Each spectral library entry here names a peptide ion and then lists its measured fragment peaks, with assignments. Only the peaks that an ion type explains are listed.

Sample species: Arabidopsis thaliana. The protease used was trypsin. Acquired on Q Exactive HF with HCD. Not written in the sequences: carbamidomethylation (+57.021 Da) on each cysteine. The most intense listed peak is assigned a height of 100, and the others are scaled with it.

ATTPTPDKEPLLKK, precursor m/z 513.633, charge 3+
145.097, 23 = a2
147.113, 100 = y1
155.082, 27 = b2-H2O
173.092, 16 = b2
256.129, 22 = b3-H2O
275.208, 25 = y2
299.719, 19 = y5++
341.183, 9 = internal PDK
388.292, 12 = y3
470.224, 9 = internal PDKE
501.375, 11 = y4
534.330, 54 = y9++
584.855, 16 = y10++
598.429, 43 = y5
633.378, 22 = y11++
666.305, 29 = b7-H2O
683.901, 23 = y12++
855.571, 9 = y7
1067.648, 41 = y9
Match probability: 99%

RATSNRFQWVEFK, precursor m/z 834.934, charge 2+
147.113, 6 = y1
159.092, 7 = W immonium
276.171, 2 = y2-H2O
294.181, 13 = y2
405.214, 7 = y3-H2O
423.224, 6 = y3
481.252, 2 = b8++
530.269, 2 = b5
565.778, 4 = b9-NH3++
574.294, 3 = b9++
615.314, 3 = b10-NH3++
623.825, 5 = b10++
679.834, 7 = b11-NH3++
686.370, 3 = b6
688.347, 32 = b11++
708.372, 4 = y5
747.878, 4 = y12-H2O++
761.883, 9 = b12++
816.411, 3 = b7-NH3
825.929, 22 = precursor-H2O++
826.422, 100 = precursor-NH3++
944.469, 10 = b8-NH3
983.494, 4 = y7
1130.551, 5 = b9-NH3
1229.616, 6 = b10-NH3
1358.657, 8 = b11-NH3
1441.724, 2 = y11
1512.765, 6 = y12
Match probability: 99%

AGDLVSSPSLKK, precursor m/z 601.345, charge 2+
147.113, 10 = y1
173.128, 7 = internal SL-CO
185.092, 2 = internal SP
185.165, 6 = internal LV-CO
201.123, 10 = internal SL
213.160, 4 = internal LV
229.118, 5 = internal DL
242.187, 3 = internal LK
244.093, 72 = b3
275.208, 10 = y2
280.165, 4 = internal PSL-H2O
286.142, 7 = internal GDL
298.176, 3 = internal PSL
329.182, 31 = a4
357.177, 24 = b4
359.157, 2 = internal SSPS
385.211, 5 = internal GDLV
423.260, 3 = y8++
426.273, 10 = internal PSLK
428.254, 7 = a5
456.247, 4 = b5
475.322, 2 = y4
479.798, 3 = y9++
537.314, 2 = y10++
565.826, 3 = y11++
572.377, 21 = y5
641.400, 2 = y6-H2O
659.409, 16 = y6
746.441, 100 = y7
827.502, 3 = y8-H2O
845.509, 59 = y8
958.598, 7 = y9
1073.622, 3 = y10
Match probability: 99%